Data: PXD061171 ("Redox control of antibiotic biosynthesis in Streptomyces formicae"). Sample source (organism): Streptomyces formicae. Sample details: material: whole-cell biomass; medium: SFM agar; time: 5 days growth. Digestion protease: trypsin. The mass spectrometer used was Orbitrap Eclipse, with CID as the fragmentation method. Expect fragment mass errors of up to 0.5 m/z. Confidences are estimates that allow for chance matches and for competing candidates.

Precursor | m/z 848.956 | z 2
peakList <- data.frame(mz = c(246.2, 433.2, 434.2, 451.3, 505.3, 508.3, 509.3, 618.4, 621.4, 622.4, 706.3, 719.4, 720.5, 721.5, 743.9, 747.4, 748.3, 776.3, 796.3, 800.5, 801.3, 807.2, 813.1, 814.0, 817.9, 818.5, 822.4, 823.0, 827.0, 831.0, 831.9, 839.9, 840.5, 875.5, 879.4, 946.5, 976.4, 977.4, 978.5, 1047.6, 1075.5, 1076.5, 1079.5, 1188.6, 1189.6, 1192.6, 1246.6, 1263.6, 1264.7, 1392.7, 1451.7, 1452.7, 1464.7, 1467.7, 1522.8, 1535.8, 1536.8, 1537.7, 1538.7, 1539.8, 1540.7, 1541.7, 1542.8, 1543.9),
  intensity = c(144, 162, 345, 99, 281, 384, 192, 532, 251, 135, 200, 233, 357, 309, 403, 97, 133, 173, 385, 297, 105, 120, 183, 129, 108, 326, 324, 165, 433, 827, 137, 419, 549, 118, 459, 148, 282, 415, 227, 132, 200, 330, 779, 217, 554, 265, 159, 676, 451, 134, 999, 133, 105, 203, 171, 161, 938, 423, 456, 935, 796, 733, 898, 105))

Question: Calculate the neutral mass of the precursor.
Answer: 1695.897 Da = 2 × (m/z − 1.00728).

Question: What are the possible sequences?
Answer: (tmtpro)-EAITVGATTSTDAR
Confidence: firm, 99%

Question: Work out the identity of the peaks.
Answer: 246.2 [y2]; 434.2 [b1]; 505.3 [b2]; 618.4 [b3]; 719.4 [b4]; 800.5 [b5-H2O]; 801.3 [b5-H2O isotope]; 818.5 [b5]; 822.4 [y8]; 839.9 [p-H2O++]; 875.5 [b6]; 879.4 [y9]; 946.5 [b7]; 978.5 [y10]; 1047.6 [b8]; 1079.5 [y11]; 1192.6 [y12]; 1246.6 [y13-NH3]; 1263.6 [y13]; 1264.7 [y13 isotope]; 1451.7 [b12]; 1452.7 [b12 isotope]; 1522.8 [b13]

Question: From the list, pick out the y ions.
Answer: y2, y8, y9, y10, y11, y12 and y13.

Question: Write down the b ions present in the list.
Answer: b1, b2, b3, b4, b5, b6, b7, b8, b12 and b13.

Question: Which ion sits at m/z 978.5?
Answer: Assignment for m/z 978.5: y10, i.e. the last 10 residues (VGATTSTDAR), charge 1+.

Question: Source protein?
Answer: Alkaline serine exoprotease A (KY5_5185, A0A291QFG7), residues 300 to 313.